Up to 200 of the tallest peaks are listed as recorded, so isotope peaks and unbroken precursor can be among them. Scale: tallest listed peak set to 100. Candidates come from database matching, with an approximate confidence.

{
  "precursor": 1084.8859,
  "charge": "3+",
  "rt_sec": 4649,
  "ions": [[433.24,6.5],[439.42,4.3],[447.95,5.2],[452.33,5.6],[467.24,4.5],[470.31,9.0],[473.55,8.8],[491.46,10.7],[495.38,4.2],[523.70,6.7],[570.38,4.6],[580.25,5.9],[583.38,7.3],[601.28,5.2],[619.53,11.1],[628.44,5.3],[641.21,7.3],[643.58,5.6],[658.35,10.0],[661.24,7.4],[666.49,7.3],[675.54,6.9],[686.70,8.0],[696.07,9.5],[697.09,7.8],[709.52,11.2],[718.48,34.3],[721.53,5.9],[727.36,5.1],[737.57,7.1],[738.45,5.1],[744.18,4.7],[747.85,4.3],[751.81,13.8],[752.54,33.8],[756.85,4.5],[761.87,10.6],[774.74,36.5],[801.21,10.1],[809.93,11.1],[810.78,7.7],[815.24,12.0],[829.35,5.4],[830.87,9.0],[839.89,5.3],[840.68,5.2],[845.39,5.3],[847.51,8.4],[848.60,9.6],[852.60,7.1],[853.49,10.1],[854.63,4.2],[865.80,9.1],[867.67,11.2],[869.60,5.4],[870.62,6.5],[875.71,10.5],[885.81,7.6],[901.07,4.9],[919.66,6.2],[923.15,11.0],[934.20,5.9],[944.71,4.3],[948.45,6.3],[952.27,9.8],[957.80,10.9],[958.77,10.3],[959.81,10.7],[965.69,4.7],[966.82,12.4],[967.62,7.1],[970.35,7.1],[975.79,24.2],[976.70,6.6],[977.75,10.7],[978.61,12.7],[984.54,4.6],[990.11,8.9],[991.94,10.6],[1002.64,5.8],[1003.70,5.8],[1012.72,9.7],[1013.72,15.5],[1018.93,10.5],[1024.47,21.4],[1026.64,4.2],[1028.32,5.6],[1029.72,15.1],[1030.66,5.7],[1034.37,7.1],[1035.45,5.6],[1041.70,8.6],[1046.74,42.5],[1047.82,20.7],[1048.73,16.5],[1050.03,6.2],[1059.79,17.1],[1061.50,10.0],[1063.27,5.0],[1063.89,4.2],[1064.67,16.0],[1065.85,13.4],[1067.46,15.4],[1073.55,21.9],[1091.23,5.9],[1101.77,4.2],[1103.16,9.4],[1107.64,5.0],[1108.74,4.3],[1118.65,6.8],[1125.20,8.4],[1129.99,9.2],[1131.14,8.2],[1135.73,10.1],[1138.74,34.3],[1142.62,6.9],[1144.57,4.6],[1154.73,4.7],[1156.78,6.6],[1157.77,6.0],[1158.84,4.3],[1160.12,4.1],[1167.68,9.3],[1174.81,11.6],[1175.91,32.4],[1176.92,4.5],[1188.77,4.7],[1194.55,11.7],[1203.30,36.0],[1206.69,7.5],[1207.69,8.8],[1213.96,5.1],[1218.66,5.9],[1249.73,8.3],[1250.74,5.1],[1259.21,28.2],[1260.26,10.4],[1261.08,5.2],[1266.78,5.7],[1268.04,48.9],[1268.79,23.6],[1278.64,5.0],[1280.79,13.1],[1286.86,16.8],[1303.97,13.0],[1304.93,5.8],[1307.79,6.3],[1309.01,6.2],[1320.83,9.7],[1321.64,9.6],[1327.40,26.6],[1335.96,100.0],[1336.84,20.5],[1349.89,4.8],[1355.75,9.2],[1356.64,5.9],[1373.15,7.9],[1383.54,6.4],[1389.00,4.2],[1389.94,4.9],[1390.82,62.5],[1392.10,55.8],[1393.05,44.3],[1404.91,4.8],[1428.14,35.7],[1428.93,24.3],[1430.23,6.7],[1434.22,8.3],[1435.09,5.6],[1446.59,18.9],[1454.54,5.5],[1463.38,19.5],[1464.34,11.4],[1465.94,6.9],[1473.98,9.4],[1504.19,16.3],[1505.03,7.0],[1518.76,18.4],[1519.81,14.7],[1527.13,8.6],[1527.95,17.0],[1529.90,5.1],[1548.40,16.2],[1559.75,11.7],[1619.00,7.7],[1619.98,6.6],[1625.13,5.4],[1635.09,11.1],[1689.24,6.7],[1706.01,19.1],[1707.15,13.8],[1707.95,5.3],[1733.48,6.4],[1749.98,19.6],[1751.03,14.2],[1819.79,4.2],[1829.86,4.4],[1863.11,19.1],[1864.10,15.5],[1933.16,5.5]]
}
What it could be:
  AQQAAIK[Label:13C(6)15N(2)]EEASANNLSDISQEAQEVQEAK[Label:13C(6)15N(2)]K[Label:13C(6)15N(2)] [99%]
PTMs: a heavy SILAC label on K7, a heavy SILAC label on K29 and a heavy SILAC label on K30 | Elemental formula: C115[13C]18H222N34[15N]6O53 | Precursor error: +0.8 ppm | Matched intensity: 42% | Bonds covered: 22 of 29 | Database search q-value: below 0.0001 | Species: Staphylococcus aureus | Measured neutral mass: 3251.636 Da | Residues the ladder does not order: A1-Q3, N14-L15, A22-Q23, E24-V25, A28-K30
Fragment ions: 452.33 = b(5)-H2O | 470.31 = b(5) | 491.46 = y(4) | 583.38 = b(6) | 619.53 = y(5) | 696.07 = y(12)^2 | 752.54 = y(13)^2 | 774.74 = b(15)^2 | 847.51 = y(7) | 848.60 = b(8) | 853.49 = y(15)^2 | 875.71 = b(17)^2 | 975.79 = b(19)^2 or y(8) | 977.75 = b(9) | 1024.47 = y(18)^2 | 1029.72 = y(9)-NH3 | 1046.74 = y(9) | 1047.82 = y(9)+i | 1059.79 = y(19)^2 | 1103.16 = y(20)^2 | 1135.73 = b(11) | 1138.74 = y(21)^2 | 1175.91 = y(10) | 1176.92 = y(10)+i | 1188.77 = b(12)-H2O | 1203.30 = y(22)^2 | 1206.69 = b(12) | 1268.04 = y(23)^2 | 1303.97 = y(11) | 1304.93 = y(11)+i | 1320.83 = b(13) | 1321.64 = b(13)+i | 1335.96 = y(24)^2 | 1390.82 = y(12) | 1392.10 = y(25)^2 | 1428.14 = y(26)^2 | 1446.59 = b(27)^2 | 1463.38 = y(27)^2 | 1529.90 = b(15)-H2O | 1619.00 = y(14) | 1619.98 = y(14)+i | 1635.09 = b(16) | 1706.01 = y(15) | 1707.15 = y(15)+i | 1749.98 = b(17) | 1751.03 = b(17)+i | 1863.11 = b(18) | 1864.10 = b(18)+i | 1933.16 = y(17)

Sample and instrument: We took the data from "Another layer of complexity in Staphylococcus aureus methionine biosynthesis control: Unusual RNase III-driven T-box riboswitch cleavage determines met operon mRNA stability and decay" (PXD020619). The sample originates from Staphylococcus aureus subsp. aureus str. Newman. Peptides were generated by digestion with trypsin. Which fragmentation method? CID. The fragment scans are low resolution (about ±0.5 m/z).